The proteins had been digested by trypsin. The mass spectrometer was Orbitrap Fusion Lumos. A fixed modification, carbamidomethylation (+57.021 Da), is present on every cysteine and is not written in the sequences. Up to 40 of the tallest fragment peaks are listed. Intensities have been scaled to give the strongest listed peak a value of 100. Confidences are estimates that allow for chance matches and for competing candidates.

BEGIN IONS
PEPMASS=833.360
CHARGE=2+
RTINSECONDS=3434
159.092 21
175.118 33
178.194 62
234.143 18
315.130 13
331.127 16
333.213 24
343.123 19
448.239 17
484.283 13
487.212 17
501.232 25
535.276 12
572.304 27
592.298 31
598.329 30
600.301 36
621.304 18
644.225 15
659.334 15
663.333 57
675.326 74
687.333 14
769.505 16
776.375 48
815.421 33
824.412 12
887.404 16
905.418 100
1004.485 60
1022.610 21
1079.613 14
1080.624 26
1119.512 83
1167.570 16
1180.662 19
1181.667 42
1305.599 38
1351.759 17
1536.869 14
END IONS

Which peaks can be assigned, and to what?
y8 = 905.418; y10 = 1119.512; y6 = 675.326; y9 = 1004.485; y7 = 776.375; y11 = 1305.599; y1 = 175.118; Imm-W = 159.092; b4-H2O = 343.123; y8-H2O = 887.404

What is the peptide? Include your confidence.
SDGTWDVETPQGSMR
Match confidence: very high, 99%
Next best: none in contention

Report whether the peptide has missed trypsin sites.
It has none.

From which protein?
Dimethylglycine dehydrogenase, mitochondrial (DMGDH, Q9UI17), residues 226 to 240.

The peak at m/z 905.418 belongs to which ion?
Assignment for m/z 905.418: y8, i.e. the last 8 residues (ETPQGSMR), charge 1+.